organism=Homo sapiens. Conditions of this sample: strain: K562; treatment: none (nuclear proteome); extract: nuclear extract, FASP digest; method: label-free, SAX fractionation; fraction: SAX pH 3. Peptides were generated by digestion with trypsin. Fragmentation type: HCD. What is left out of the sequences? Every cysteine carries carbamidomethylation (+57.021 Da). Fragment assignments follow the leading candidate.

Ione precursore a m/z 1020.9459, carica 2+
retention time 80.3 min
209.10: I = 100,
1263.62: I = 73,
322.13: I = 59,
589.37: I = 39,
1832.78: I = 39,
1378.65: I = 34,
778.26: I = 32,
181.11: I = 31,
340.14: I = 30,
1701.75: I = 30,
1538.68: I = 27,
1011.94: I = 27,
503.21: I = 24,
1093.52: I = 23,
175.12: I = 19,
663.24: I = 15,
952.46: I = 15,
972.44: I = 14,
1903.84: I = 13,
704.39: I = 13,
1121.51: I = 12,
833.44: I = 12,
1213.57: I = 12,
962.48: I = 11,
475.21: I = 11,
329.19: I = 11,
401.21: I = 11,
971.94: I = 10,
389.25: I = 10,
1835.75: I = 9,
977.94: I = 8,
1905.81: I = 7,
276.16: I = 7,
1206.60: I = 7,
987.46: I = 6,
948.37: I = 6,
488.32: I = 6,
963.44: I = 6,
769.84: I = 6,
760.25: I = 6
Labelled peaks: 175.12 y1+, 181.11 a2+, 209.10 b2+, 276.16 y2+, 322.13 b3-H2O+, 340.14 b3+, 389.25 y3+, 475.21 a4+, 488.32 y4+, 503.21 b4+, 589.37 y5+, 663.24 b5+, 704.39 y6+, 760.25 b6-H2O+, 769.84 y13++, 778.26 b6+, 833.44 y7+, 948.37 b8+, 962.48 y8+, 1011.94 precursor-H2O++, 1093.52 y9+, 1206.60 y10+, 1263.62 y11+, 1378.65 y12+, 1538.68 y13+, 1701.75 y14+, 1832.78 y15+
Ranking:
  HAMYCN[Deamidated]GLMEEDTVLTR (0.99)
Modified residues: deamidation on N6
Error: +1.1 ppm
Share of listed intensity explained: 84%
Taxon: Homo sapiens
Precursor neutral mass: 2039.877 Da
Stretches of unproven order: H1-A2